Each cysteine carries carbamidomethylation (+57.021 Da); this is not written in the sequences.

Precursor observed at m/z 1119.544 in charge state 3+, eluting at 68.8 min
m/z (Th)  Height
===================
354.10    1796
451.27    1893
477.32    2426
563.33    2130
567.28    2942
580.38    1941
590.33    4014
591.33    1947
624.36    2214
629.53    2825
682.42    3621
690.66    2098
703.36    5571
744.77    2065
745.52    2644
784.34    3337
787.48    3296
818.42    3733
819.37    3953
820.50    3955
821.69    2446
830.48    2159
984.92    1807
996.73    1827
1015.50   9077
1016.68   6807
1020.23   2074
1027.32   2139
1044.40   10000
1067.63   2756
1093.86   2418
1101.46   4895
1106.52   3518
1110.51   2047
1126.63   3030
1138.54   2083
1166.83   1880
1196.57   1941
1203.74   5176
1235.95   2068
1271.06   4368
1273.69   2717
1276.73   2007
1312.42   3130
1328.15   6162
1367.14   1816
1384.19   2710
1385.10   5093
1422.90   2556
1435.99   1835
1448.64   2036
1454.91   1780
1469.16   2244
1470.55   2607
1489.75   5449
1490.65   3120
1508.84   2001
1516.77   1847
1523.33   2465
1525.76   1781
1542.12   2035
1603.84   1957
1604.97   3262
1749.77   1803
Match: AGVPHQIN[Deamidated]NAASLFSVFLGCEQPVHDYEGAK (confidence 50%); alternatively AGVPHQINN[Deamidated]AASLFSVFLGCEQPVHDYEGAK (confidence 15%); alternatively AGVPHQINNAASLFSVFLGCEQPVHDYEGAK picked at isotope +1 (confidence 10%); alternatively AGVPHQINNAASLFSVFLGCEQ[Deamidated]PVHDYEGAK (confidence 5%)
Explained peaks (first sequence): {"y5": 567.28, "b6": 590.33, "b6 isotope": 591.33, "y6": 682.42, "b7": 703.36, "y13++": 745.52, "b8": 818.42, "y7": 819.37, "y9": 1015.50, "y9 isotope": 1016.68, "y25++": 1384.19, "y26++": 1448.64, "y13": 1489.75, "y13 isotope": 1490.65, "b15": 1508.84, "y27++": 1516.77, "b28++": 1542.12, "y15": 1749.77}

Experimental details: Sample organism: Cutibacterium granulosum DSM 20700. Digestion protease: trypsin. Instrument: Orbitrap Fusion Lumos (fragmentation by CID). Fragments were measured at unit resolution, so match them within 0.5 m/z.